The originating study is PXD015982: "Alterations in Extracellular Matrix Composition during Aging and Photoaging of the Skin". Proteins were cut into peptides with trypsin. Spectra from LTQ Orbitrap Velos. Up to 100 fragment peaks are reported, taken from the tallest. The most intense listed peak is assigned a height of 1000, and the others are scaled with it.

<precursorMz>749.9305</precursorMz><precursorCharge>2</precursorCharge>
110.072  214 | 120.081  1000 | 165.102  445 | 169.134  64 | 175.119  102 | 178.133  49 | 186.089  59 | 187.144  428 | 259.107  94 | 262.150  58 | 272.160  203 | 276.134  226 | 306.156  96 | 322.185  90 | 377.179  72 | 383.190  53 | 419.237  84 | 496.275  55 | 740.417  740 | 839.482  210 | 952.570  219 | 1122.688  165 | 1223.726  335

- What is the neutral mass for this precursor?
  With 1.00728 as the proton mass, (m/z − 1.00728) × 2 = 1497.846 Da.

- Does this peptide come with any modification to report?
  Nope.

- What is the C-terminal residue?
  Arginine (R).

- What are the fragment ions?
  175.119 → y1 +R
322.185 → y2 +F
740.417 → y6
839.482 → y7 +V
952.570 → y8 +L
1122.688 → y10 +GL
1223.726 → y11 +T
276.134 → b2 +FQ
377.179 → b3 +T
259.107 → b2-NH3
272.160 → internal TGL
306.156 → internal PAH
419.237 → internal PAHI
110.072 → imm. H
120.081 → imm. F

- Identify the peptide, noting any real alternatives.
  #1 FQTGLLVPAHIFR [0.99]

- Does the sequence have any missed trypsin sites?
  None present.

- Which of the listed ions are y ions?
  y1, y2, y6, y7, y8, y10 and y11.